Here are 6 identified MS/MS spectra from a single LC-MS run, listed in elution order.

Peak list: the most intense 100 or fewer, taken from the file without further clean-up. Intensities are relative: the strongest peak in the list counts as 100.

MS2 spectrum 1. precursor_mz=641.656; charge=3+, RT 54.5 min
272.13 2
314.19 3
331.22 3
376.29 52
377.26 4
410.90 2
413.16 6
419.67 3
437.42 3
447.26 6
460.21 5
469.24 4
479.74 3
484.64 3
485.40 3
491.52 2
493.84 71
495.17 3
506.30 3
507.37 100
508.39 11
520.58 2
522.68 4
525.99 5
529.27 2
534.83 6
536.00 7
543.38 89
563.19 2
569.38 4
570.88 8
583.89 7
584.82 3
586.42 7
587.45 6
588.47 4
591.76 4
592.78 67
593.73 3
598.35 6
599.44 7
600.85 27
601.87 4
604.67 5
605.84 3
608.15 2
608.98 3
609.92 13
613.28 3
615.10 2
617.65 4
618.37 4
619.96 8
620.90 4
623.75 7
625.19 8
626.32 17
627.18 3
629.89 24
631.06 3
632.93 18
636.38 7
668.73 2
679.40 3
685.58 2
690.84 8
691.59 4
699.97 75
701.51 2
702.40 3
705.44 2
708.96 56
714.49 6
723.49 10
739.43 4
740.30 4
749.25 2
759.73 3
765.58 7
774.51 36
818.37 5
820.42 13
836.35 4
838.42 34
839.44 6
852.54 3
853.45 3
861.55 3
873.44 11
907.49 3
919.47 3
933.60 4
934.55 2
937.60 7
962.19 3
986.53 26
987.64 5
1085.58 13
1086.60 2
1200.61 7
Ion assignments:
376.29 y1
507.37 y2
636.38 y3
723.49 y4
838.42 y5
937.60 y6
469.24 y6(2+)
702.40 b4
873.44 b6
986.53 b7
493.84 b7(2+)
1085.58 b8
543.38 b8(2+)
1200.61 b9
600.85 b9(2+)
708.96 b11(2+)
774.51 b12(2+)
618.37 y3-H2O
705.44 y4-H2O
820.42 y5-H2O
699.97 b11-H2O(2+)
331.22 a1
377.26 y1 isotope
508.39 y2 isotope
839.44 y5 isotope
987.64 b7 isotope
1086.60 b8 isotope
Top candidate: (+229.16)-ENDNGNLVDSEMK(+229.16)
Probability: 99%
Mods: a TMT 6/10/11-plex tag on the N-terminus and a TMT 6/10/11-plex tag on K13 | Theoretical neutral mass: 1921.9457 Da | Intensity explained: 62% | Protein's organism: Homo sapiens | Precursor neutral mass: 1921.946 Da

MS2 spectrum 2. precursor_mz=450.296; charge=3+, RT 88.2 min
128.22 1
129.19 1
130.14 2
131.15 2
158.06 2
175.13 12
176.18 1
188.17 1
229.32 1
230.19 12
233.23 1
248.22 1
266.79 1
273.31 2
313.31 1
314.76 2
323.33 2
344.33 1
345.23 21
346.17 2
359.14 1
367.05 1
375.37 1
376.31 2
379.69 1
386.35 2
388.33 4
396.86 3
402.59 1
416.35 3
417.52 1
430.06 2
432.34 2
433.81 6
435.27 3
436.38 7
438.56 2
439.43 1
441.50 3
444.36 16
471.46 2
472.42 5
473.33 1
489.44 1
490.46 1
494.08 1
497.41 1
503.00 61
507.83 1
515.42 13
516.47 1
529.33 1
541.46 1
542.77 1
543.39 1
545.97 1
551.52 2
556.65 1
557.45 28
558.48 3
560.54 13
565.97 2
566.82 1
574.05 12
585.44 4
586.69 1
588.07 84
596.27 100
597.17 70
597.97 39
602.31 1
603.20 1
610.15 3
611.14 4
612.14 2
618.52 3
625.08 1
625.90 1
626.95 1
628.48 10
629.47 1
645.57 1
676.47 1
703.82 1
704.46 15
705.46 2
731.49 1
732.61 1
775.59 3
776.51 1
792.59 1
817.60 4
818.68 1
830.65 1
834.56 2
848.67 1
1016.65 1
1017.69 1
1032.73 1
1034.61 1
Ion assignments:
323.33 y3(2+)
396.86 y4(2+)
503.00 y6(2+)
345.23 b1
444.36 b2
557.45 b3
704.46 b4
817.60 b5
515.42 y2-NH3
628.48 y3-NH3
775.59 y4-NH3
416.35 a2
516.47 y2-NH3 isotope
558.48 b3 isotope
629.47 y3-NH3 isotope
705.46 b4 isotope
776.51 y4-NH3 isotope
818.68 b5 isotope
Top candidate: (+229.16)-DVLFLRK(+229.16)
Probability: 99%
Mods: a TMT 6/10/11-plex tag on the N-terminus and a TMT 6/10/11-plex tag on K7 | Theoretical neutral mass: 1347.8644 Da | Intensity explained: 29% | Protein's organism: Homo sapiens | Precursor neutral mass: 1347.866 Da

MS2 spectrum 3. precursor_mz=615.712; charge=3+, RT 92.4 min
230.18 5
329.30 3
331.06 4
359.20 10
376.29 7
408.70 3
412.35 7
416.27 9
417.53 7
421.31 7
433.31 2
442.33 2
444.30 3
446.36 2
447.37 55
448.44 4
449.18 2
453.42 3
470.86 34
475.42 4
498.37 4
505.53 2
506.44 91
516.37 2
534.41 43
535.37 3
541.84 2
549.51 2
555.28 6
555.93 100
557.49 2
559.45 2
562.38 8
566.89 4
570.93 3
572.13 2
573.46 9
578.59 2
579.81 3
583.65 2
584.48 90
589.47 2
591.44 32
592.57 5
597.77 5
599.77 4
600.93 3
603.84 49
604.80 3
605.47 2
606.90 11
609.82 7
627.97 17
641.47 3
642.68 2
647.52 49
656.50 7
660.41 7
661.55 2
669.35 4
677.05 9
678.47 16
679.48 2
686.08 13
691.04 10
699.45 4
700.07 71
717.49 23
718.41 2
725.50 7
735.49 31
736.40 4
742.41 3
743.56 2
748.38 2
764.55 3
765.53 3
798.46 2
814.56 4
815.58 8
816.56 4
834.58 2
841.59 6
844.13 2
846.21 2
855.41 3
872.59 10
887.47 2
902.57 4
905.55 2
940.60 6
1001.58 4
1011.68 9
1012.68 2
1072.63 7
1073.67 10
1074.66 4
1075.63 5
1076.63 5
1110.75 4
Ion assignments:
376.29 y1
1011.68 y4
1110.75 y5
555.93 y5(2+)
329.30 b1
416.27 b2
834.58 b5
475.42 b6(2+)
717.49 b4-H2O
359.20 y1-NH3 or b4-H2O(2+)
506.44 y4(2+) or y8(3+)
735.49 b4 or b8(2+)
718.41 b4-H2O isotope
1012.68 y4 isotope
Top candidate: (+229.16)-VSYRVDK(+229.16)YK(+229.16)
Probability: 90%
Mods: a TMT 6/10/11-plex tag on the N-terminus, a TMT 6/10/11-plex tag on K7 and a TMT 6/10/11-plex tag on K9 | Theoretical neutral mass: 1844.1129 Da | Intensity explained: 28% | Protein's organism: Homo sapiens | Precursor neutral mass: 1844.114 Da

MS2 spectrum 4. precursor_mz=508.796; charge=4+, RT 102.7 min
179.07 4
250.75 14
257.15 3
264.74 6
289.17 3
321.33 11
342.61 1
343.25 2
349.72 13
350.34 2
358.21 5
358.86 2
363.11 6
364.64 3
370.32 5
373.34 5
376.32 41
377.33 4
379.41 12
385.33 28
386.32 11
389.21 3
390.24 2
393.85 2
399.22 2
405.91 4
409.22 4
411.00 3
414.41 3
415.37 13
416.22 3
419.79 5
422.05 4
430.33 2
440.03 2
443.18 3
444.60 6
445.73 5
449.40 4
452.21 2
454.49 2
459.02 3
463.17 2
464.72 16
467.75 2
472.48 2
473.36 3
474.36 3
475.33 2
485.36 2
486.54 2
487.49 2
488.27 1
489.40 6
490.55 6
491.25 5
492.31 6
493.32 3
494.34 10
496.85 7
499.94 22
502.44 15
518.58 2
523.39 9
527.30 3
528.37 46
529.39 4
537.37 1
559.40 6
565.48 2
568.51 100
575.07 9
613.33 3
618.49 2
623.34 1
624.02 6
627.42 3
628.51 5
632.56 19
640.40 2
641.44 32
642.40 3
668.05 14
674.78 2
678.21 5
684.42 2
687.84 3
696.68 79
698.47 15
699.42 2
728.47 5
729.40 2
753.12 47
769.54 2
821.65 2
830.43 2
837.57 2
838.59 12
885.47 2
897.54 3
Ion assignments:
409.22 y3
684.42 y5
568.51 y9(2+)
379.41 y9(3+)
632.56 y10(2+)
668.05 y11(2+)
696.68 y12(2+)
464.72 y12(3+)
753.12 y13(2+)
502.44 y13(3+)
358.21 b1
415.37 b2
528.37 b3
641.44 b4
321.33 b4(2+)
698.47 b5
349.72 b5(2+)
769.54 b6
385.33 b6(2+)
897.54 b7
416.22 b2 isotope
529.39 b3 isotope
642.40 b4 isotope
699.42 b5 isotope
Top candidate: (+229.16)-QGILGAQPQLIFQPHR
Probability: 99%
Mods: a TMT 6/10/11-plex tag on the N-terminus | Theoretical neutral mass: 2031.1581 Da | Intensity explained: 59% | Protein's organism: Homo sapiens | Precursor neutral mass: 2031.155 Da

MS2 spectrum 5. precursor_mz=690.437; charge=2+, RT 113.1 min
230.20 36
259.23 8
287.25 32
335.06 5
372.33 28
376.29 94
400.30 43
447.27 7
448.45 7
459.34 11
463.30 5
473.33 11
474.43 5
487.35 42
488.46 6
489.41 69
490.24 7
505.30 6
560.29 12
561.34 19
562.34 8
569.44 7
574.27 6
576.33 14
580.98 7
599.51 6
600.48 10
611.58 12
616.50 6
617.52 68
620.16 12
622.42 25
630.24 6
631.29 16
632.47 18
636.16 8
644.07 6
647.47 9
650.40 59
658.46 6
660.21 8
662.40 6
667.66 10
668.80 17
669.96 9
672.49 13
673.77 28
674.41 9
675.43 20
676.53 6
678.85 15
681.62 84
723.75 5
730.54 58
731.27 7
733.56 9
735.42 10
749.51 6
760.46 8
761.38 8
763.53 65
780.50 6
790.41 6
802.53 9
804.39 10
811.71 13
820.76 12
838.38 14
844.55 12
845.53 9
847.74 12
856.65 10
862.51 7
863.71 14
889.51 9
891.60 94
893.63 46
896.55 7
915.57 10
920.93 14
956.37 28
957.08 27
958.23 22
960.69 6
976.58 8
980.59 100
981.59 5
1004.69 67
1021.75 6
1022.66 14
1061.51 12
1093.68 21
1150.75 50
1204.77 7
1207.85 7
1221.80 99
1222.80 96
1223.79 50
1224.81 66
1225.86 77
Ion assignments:
376.29 y1
489.41 y2
617.52 y3
730.54 y4
893.63 y5
447.27 y5(2+)
980.59 y6
1093.68 y7
287.25 b1
400.30 b2
487.35 b3
650.40 b4
763.53 b5
891.60 b6
1004.69 b7
599.51 y3-H2O
600.48 y3-NH3
632.47 b4-H2O
259.23 a1
372.33 a2
459.34 a3
622.42 a4
681.62 p-H2O(2+)
488.46 b3 isotope
490.24 y2 isotope
981.59 y6 isotope
Top candidate: (+229.16)-GLSYLQLK(+229.16)
Probability: 99%
Mods: a TMT 6/10/11-plex tag on the N-terminus and a TMT 6/10/11-plex tag on K8 | Theoretical neutral mass: 1378.8590 Da | Intensity explained: 48% | Protein's organism: Homo sapiens | Precursor neutral mass: 1378.859 Da

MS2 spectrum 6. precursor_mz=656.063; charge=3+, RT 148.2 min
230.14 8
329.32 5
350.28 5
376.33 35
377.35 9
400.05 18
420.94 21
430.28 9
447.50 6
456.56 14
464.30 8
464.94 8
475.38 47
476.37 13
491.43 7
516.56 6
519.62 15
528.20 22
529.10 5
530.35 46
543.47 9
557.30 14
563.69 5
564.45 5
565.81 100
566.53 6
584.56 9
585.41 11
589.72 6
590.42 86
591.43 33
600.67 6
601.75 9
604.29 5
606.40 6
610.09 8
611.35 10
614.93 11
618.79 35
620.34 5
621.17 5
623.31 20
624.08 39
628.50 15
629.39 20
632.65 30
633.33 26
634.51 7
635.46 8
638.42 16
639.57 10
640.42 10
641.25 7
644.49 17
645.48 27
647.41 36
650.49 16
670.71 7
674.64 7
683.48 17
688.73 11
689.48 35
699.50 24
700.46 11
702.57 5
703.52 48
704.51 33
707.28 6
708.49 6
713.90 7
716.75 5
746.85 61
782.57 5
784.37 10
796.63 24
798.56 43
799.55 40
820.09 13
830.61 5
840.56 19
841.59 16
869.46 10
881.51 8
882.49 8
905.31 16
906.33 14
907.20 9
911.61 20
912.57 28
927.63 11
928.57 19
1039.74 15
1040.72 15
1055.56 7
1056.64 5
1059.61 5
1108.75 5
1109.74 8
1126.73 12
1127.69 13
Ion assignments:
376.33 y1
475.38 y2
590.42 y3
703.52 y4
840.56 y5
420.94 y5(2+)
927.63 y6
464.30 y6(2+)
1055.56 y7
329.32 b1
628.50 b4
699.50 b5
798.56 b6
911.61 b7
456.56 b7(2+)
1039.74 b8
1126.73 b9
632.65 b10(2+)
746.85 b12(2+)
1108.75 b9-H2O
377.35 y1 isotope
476.37 y2 isotope
591.43 y3 isotope
700.46 b5 isotope
1056.64 y7 isotope
Top candidate: (+229.16)-VAVEAVIQSHLDVK(+229.16)
Probability: 99%
Mods: a TMT 6/10/11-plex tag on the N-terminus and a TMT 6/10/11-plex tag on K14 | Theoretical neutral mass: 1965.1665 Da | Intensity explained: 36% | Protein's organism: Homo sapiens | Precursor neutral mass: 1965.167 Da

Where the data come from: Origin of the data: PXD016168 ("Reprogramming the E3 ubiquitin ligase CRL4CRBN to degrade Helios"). Species sampled: Homo sapiens. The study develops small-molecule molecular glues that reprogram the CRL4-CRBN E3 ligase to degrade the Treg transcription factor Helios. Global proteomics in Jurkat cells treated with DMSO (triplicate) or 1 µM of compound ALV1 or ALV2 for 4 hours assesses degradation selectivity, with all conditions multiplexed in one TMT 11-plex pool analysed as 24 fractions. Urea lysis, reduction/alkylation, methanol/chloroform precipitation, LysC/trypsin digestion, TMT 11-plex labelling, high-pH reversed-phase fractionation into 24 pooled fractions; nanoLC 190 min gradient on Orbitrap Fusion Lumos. The sample: run type: fraction series; strain: Jurkat; material: cells; health: T-cell acute lymphoblastic leukemia cell line; time: 4 hours; tmt channels: vehicle (DMSO) x3, ALV1 1 µM, ALV2 1 µM; fraction: 23. Cleavage enzyme: trypsin. Instrument used: Orbitrap Fusion Lumos. Fragmentation used: CID. Fragments were measured at unit resolution, so match them within 0.5 m/z.